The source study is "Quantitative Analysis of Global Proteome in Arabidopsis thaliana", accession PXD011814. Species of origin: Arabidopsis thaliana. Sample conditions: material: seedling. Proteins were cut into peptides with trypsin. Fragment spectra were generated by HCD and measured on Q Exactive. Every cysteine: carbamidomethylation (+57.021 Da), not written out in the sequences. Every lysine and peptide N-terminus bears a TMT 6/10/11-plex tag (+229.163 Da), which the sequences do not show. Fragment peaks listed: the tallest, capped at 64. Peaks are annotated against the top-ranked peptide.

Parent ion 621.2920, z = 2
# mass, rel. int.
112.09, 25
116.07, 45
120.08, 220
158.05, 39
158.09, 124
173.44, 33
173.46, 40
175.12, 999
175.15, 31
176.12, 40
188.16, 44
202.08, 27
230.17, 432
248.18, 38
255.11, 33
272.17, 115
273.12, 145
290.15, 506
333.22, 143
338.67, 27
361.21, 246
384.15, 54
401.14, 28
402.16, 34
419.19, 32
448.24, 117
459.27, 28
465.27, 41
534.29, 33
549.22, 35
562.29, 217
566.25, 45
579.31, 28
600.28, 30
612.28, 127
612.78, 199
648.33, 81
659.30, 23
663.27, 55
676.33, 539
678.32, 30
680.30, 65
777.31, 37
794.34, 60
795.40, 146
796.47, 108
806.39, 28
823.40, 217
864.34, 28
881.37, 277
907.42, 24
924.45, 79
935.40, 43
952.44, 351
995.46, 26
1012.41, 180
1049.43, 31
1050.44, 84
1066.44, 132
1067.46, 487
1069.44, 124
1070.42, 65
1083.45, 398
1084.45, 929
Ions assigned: 175.12 -> y1; 290.15 -> y2; 419.19 -> y3; 566.25 -> y4; 680.30 -> y5; 794.34 -> y6; 881.37 -> y7; 361.21 -> b1; 448.24 -> b2; 562.29 -> b3; 676.33 -> b4; 823.40 -> b5; 952.44 -> b6; 1067.46 -> b7; 158.09 -> y1-NH3; 273.12 -> y2-NH3; 402.16 -> y3-NH3; 663.27 -> y5-NH3; 777.31 -> y6-NH3; 659.30 -> b4-NH3; 1050.44 -> b7-NH3; 333.22 -> a1; 534.29 -> a3; 648.33 -> a4; 795.40 -> a5; 924.45 -> a6; 612.28 -> parent-H2O²⁺; 612.78 -> parent-NH3²⁺; 202.08 -> int SN; 112.09 -> Imm-R-NH3; 120.08 -> Imm-F; 230.17 -> tag ion; 176.12 -> y1 isotope
Best match: MSNNFEDR
Estimated probability: 99%
PTMs: only the fixed ones
Molecular formula: C48[13C]4H81N14[15N]O18S
Calculated mass: 1240.5709 Da
Intensity explained: 69%
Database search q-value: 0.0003
Residues the ladder does not order: none